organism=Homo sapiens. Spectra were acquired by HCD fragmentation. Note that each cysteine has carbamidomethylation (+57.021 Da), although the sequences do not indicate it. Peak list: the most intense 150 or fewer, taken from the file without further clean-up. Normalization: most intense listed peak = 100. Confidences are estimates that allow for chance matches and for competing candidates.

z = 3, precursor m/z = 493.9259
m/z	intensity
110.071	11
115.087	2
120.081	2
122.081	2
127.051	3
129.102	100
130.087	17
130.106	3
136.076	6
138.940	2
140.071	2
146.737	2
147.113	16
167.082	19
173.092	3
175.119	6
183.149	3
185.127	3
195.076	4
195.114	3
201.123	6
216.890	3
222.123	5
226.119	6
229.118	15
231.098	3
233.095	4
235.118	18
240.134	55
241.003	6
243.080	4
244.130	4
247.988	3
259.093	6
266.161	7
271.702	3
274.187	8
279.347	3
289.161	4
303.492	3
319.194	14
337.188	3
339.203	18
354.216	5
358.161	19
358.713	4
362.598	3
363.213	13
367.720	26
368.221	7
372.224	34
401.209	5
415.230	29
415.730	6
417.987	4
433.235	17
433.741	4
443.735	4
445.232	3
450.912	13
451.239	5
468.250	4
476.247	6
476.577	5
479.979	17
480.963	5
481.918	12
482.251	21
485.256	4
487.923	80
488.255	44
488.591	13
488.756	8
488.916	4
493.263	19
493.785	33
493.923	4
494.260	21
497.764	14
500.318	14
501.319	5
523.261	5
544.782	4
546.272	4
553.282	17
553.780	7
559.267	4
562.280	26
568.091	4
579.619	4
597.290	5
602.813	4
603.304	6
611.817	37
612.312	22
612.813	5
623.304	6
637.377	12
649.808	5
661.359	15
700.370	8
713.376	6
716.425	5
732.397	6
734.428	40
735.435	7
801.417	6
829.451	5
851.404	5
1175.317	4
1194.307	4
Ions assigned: 147.11 is y1 +K, 372.22 is y3 +PQ, 500.32 is y4 +K, 637.38 is y5 +H, 319.19 is y5(2+), 734.43 is y6 +P, 367.72 is y6(2+), 433.24 is y7(2+) +M, 497.76 is y8(2+) +E, 562.28 is y9(2+) +E, 611.82 is y10(2+) +V, 450.91 is y11(3+) +K, 603.30 is b10(2+), 129.10 is y1-H2O, 130.09 is y1-NH3, 354.22 is y3-H2O, 553.28 is y9-H2O(2+), 602.81 is y10-H2O(2+), 240.13 is b2-H2O, 339.20 is b3-H2O, 468.25 is b4-H2O, 235.12 is b4-NH3(2+), 597.29 is b5-H2O, 546.27 is b9-NH3(2+), 487.92 is p-H2O(3+), 493.92 is p(3+), 201.12 is VE-CO internal, 226.12 is PQ internal, 229.12 is VE internal, 231.10 is EE-CO internal, 259.09 is EE internal, 266.16 is HK internal, 358.16 is VEE internal, 363.21 is PHK internal, 110.07 is H immonium, 130.11 is y1-H2O M+1, 368.22 is y6(2+) M+1, 433.74 is y7(2+) M+1, 488.26 is p-H2O(3+) M+1, 488.59 is p-H2O(3+) M+2, 501.32 is y4 M+1, 553.78 is y9-H2O(2+) M+1, 612.31 is y10(2+) M+1, 612.81 is y10(2+) M+2, 735.44 is y6 M+1
ID: EKVEEMPHKPQK (prob. 99%)
Elemental formula: C64H106N18O20S
Calculated mass: 1478.7551 Da
Matched intensity: 65%
Source protein: Origin recognition complex subunit 6 (ORC6, Q9Y5N6)
Residues: 213-224
Neutral mass: 1478.756 Da
Order not fixed by the main ion series: none